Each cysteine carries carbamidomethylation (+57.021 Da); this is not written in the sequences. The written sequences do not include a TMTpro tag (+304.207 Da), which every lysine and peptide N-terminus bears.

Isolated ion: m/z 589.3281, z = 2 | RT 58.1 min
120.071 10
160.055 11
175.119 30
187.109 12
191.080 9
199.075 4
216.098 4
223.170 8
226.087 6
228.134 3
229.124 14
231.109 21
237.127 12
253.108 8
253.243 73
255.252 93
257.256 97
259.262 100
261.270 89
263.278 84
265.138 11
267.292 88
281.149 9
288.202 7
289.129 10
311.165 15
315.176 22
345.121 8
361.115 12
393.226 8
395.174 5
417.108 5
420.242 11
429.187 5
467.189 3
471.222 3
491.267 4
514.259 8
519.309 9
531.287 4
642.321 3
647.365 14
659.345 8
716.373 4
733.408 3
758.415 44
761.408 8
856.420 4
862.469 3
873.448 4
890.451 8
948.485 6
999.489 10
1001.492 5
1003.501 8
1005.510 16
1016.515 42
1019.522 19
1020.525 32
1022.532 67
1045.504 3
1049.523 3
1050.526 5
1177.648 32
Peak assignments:
  175.119 y1
  288.202 y2
  531.287 y4
  659.345 y5
  758.415 y6
  420.242 b1
  519.309 b2
  647.365 b3
  761.408 b4
  890.451 b5
  514.259 y4-NH3
  642.321 y5-NH3
  1177.648 precursor
What it could be:
  DVQNELR (confidence 90%)
PTMs: only the fixed ones
Monoisotopic mass: 1176.6423 Da
Precursor mass error: -0.6 ppm
Organism: Cricetulus griseus
Measured neutral mass: 1176.642 Da
Residues whose order the peaks leave open: none

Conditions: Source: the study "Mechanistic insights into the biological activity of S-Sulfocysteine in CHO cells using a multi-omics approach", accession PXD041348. The sample was taken from Cricetulus griseus. Recorded for this sample: run type: fraction series; strain: CHO-K1 GS; material: cells; extract: tryptic peptides, high pH reversed-phase fraction; fraction: fraction 1. Protein cleavage by trypsin. Acquisition was done on timsTOF Pro.